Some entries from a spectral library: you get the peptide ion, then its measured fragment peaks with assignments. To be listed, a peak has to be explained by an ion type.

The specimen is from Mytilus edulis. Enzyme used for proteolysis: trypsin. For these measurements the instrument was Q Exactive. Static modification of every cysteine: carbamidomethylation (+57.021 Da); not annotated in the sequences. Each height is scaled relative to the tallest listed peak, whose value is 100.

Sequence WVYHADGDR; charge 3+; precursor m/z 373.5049
88.039(9) <Imm-D>
110.071(100) <Imm-H>
112.087(7) <Imm-R-NH3>
136.075(99) <Imm-Y>
158.092(10) <y1-NH3+>
159.091(61) <Imm-W>
175.118(46) <y1+>
258.160(6) <a2+>
335.648(66) <y6++>
347.166(54) <y3+>
417.177(8) <y7++>
462.193(26) <y4+>
533.230(71) <y5+>
670.288(24) <y6+>
Posterior probability: 0.99

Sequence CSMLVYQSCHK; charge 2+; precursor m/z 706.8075
104.053(18) <Imm-M>
110.071(57) <Imm-H>
129.102(67) <y1-H2O+>
133.043(18) <a1+>
136.075(23) <Imm-Y>
147.112(45) <y1+>
220.075(15) <a2+>
230.059(16) <b2-H2O+>
248.069(57) <b2+>
266.158(16) <y2-H2O+>
284.172(41) <y2+>
361.099(60) <b3-H2O+>
379.109(100) <b3+>
444.200(13) <y3+>
492.195(26) <b4+>
531.231(45) <y4+>
822.354(98) <y6+>
921.422(83) <y7+>
1034.497(24) <y8+>
1111.430(33) <b9-H2O+>
Posterior probability: 0.99

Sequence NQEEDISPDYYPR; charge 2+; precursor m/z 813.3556
136.075(2) <Imm-Y>
175.118(7) <y1+>
201.122(2) <internal-IS>
213.086(6) <internal-PD>
215.113(2) <a2+>
226.081(27) <b2-NH3+>
227.065(2) <internal-ED-H2O>
243.108(41) <b2+>
245.074(3) <internal-ED>
255.144(14) <y2-NH3+>
258.107(2) <internal-QE>
272.171(20) <y2+>
300.117(2) <internal-SPD>
355.123(10) <b3-NH3+>
356.107(6) <internal-EED-H2O>
372.150(20) <b3+>
374.118(2) <internal-EED>
376.148(5) <internal-PDY>
418.205(5) <y3-NH3+>
435.234(13) <y3+>
463.178(2) <internal-SPDY>
484.167(5) <b4-NH3+>
501.192(3) <b4+>
598.297(70) <y4+>
599.193(7) <b5-NH3+>
616.218(9) <b5+>
696.299(4) <y5-NH3+>
713.324(7) <y5+>
747.336(2) <y12-H2O++>
793.354(2) <y6-NH3+>
810.375(68) <y6+>
897.407(100) <y7+>
1010.492(44) <y8+>
1125.518(45) <y9+>
1236.552(9) <y10-H2O+>
1254.562(42) <y10+>
1366.586(8) <y11-NH3+>
1383.602(49) <y11+>
1494.625(2) <y12-NH3+>
Posterior probability: 0.99

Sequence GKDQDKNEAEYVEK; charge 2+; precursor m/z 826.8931
129.102(100) <y1-H2O+>
136.075(13) <Imm-Y>
147.112(34) <y1+>
186.123(22) <b2+>
258.144(95) <y2-H2O+>
276.154(70) <y2+>
283.139(16) <b3-H2O+>
301.151(23) <b3+>
375.224(64) <y3+>
429.215(72) <b4+>
538.284(73) <y4+>
544.242(21) <b5+>
558.246(28) <b10++>
672.324(30) <b6+>
734.332(34) <y12++>
753.845(24) <b13++>
981.448(33) <y8+>
1115.486(37) <b10+>
1224.571(24) <y10+>
1278.556(34) <b11+>
Posterior probability: 0.99

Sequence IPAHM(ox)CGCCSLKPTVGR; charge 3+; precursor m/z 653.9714
175.118(12) <y1+>
211.143(3) <b2+>
226.154(2) <internal-KP>
232.142(2) <y2+>
331.206(3) <y3+>
432.259(4) <y4+>
529.307(100) <y5+>
616.272(12) <y16+++>
616.610(15) <y16+++ 13C>
617.803(3) <y11++>
657.398(20) <y6+>
770.486(6) <y7+>
1234.604(6) <y11+>
Posterior probability: 0.99

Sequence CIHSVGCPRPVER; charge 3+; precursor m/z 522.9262
110.071(45) <Imm-H>
112.087(2) <Imm-R-NH3>
133.043(11) <a1+>
158.092(2) <y1-NH3+>
159.112(9) <internal-SV-CO>
175.119(27) <y1+>
187.107(4) <internal-SV>
225.098(12) <internal-HS>
246.127(63) <a2+>
251.149(3) <internal-IH>
368.707(3) <y6-NH3++>
393.169(4) <b3-H2O+>
411.179(10) <b3+>
431.887(35) <y11+++>
483.258(2) <y4-NH3+>
485.748(14) <y8++>
500.282(18) <y4+>
517.252(7) <prec-NH3+++>
535.281(25) <y9++>
569.791(6) <y10-H2O++>
570.285(5) <y10-NH3++>
578.797(100) <y10++>
638.321(7) <y11-H2O++>
638.817(13) <y11-NH3++>
647.326(75) <y11++>
736.411(17) <y6-NH3+>
896.439(2) <y7-NH3+>
953.459(10) <y8-NH3+>
1052.527(5) <y9-NH3+>
1139.562(5) <y10-NH3+>
Posterior probability: 0.99